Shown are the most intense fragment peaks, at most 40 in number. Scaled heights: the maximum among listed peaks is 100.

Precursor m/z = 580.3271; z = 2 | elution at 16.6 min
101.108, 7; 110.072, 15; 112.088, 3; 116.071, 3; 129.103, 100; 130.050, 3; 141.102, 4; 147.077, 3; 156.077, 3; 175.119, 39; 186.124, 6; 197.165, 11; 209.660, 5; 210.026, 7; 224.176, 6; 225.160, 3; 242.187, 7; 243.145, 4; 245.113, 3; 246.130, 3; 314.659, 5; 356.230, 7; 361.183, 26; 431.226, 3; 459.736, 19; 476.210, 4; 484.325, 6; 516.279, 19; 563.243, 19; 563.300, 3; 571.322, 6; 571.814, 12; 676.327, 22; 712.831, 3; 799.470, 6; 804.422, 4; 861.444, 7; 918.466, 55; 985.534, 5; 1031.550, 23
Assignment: KLGGKLSDADR (almost certain)
Modified residues: none
Formula: C48H86N16O17
Share of listed intensity explained: 65%
Bonds covered: 9 of 10
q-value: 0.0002
Observed mass: 1158.640 Da
Order not fixed by the main ion series: A9-D10
Assignments:
ion	m/z
y9	918.466
y1	175.119
y3	361.183
y10	1031.550
y6	676.327
y10(2+)	516.279
y9(2+)	459.736
y5	563.243
precursor-NH3(2+)	571.814
b2	242.187
a1	101.108
y8	861.444
b4	356.230
precursor-H2O(2+)	571.322
b5	484.325
b8	799.470
b2-H2O	224.176
internal GK	186.124
b10	985.534
internal GGK	243.145
y4	476.210
y7	804.422
b2-NH3	225.160
immonium R-NH3	112.088
y8(2+)	431.226

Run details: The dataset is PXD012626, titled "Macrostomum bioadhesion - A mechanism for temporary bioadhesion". Organism: Macrostomum lignano. Sample details: strain: DV1; material: tail tissue; extract: deglycosylated. The digestion used Lys-N. Acquired on Q Exactive with HCD.